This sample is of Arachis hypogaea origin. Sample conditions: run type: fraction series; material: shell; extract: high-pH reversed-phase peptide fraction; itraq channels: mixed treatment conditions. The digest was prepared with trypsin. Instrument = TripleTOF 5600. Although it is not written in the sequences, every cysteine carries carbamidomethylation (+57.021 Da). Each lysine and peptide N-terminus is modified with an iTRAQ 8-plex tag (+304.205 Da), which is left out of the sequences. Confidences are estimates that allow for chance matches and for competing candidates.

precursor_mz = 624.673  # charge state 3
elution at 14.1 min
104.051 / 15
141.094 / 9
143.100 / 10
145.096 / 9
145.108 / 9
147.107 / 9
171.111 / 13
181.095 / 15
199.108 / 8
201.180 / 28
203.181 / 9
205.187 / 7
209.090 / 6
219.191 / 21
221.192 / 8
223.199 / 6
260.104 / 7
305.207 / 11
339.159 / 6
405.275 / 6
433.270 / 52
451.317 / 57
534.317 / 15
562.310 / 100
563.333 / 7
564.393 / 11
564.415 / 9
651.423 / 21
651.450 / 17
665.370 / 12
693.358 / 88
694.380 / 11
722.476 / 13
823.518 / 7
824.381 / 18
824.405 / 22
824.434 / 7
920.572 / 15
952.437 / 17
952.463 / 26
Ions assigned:
451.317  y1
564.393  y2
651.423  y3
722.476  y4
823.518  y5
920.572  y6
433.270  b1
562.310  b2
693.358  b3
824.405  b4
952.463  b5
405.275  a1
534.317  a2
665.370  a3
171.111  internal PT-CO
199.108  internal PT
260.104  internal MQ
104.051  M immonium
Sequence: QEMMQPTASIK, 0.99
Modifications: only the fixed ones
Chemical formula: C66[13C]14H138N20[15N]2O24S2
Matched intensity: 66%
Backbone bonds with an ion: 10 of 10
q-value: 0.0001
Residues whose order the peaks leave open: none